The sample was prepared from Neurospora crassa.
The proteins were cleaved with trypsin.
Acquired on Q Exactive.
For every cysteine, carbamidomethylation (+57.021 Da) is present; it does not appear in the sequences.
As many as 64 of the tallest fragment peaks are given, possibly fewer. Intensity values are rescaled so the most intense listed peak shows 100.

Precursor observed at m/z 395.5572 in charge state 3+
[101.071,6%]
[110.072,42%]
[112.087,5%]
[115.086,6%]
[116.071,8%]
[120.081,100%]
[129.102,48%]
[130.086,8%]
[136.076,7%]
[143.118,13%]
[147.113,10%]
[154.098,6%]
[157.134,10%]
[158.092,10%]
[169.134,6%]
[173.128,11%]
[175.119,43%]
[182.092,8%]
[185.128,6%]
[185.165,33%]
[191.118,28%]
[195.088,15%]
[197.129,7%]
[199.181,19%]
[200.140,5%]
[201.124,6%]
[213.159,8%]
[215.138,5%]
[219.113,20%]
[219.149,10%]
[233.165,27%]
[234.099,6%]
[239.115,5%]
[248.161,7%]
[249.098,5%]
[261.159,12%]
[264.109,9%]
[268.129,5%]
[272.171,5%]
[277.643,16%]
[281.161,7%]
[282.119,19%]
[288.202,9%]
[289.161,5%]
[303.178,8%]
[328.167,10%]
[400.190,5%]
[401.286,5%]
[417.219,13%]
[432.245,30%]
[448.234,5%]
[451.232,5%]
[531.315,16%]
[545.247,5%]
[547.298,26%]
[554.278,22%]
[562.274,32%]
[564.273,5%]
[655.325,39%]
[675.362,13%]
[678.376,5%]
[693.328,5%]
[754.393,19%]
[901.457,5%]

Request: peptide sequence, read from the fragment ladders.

For precursor m/z 395.5572 and charge 3+: neutral mass 1183.650 Da.

y ions in order from the C-terminus, measured from water plus a proton (19.018):
y1 175.119: +156.101 = R
y2 289.161: +114.042 = N
y3 417.219: +128.058 = Q
y4 554.278: +137.059 = H
y5 655.325: +101.047 = T
y6 754.393: +99.068 = V
y7 901.457: +147.064 = F
MH+ - last y ion: 283.20 = a stretch of undetermined residues

Partial sequence: [283.20]FVTHQNR.

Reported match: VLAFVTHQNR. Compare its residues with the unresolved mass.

The gap of 283.20 is VLA, calculated 283.190.
The peptide's calculated mass is 1183.646 Da.

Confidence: almost certain
Annotation: imm Q at 101.071, imm H at 110.072, imm R-NH3 at 112.087, imm F at 120.081, internal-LA-CO at 157.134, y1-NH3 at 158.092, internal-VT-CO at 173.128, y1 at 175.119, internal-LA at 185.128, a2 at 185.165, internal-AF-CO at 191.118, internal-VT at 201.124, b2 at 213.159, internal-AF at 219.113, internal-TH at 239.115, y4++ at 277.643, y2 at 289.161, y5++ at 328.167, y3-NH3 at 400.190, y3 at 417.219, y7++ at 451.232, y4 at 554.278, y5 at 655.325, y6 at 754.393, y7 at 901.457